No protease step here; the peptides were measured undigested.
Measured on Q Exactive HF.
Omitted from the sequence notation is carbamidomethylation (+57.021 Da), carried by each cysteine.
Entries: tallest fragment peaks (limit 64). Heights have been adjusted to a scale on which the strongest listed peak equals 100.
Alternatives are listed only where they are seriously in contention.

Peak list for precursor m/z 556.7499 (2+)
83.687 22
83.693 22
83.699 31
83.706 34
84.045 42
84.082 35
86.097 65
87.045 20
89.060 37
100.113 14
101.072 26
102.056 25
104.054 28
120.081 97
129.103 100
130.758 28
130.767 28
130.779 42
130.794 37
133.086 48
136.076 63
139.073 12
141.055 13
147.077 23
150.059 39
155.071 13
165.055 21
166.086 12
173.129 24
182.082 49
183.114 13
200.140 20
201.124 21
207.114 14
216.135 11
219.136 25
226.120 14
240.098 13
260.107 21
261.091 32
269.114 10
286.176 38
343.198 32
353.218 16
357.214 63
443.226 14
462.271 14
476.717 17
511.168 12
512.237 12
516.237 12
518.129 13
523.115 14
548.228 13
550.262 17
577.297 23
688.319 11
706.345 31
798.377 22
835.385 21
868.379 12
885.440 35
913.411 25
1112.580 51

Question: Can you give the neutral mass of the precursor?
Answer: 1111.485 Da, which is the difference m/z − 1.00728 multiplied by 2.

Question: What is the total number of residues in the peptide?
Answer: Residue count: 9.

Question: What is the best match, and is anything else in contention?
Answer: FSKVDEEQM [high]

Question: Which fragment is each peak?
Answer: {"84.05": "imm E-H2O", "84.08": "imm K-NH3", "101.07": "imm Q", "102.06": "imm E", "104.05": "imm M", "120.08": "imm F", "150.06": "y1", "207.11": "a2", "260.11": "y2-H2O", "261.09": "y2-NH3", "462.27": "b4", "577.30": "b5", "706.35": "b6", "835.39": "b7"}

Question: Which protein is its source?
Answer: X-ray repair cross-complementing protein 5 (XRCC5, P13010), residues 323 to 331.

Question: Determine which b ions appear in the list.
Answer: b4, b5, b6 and b7.

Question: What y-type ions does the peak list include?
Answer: y1.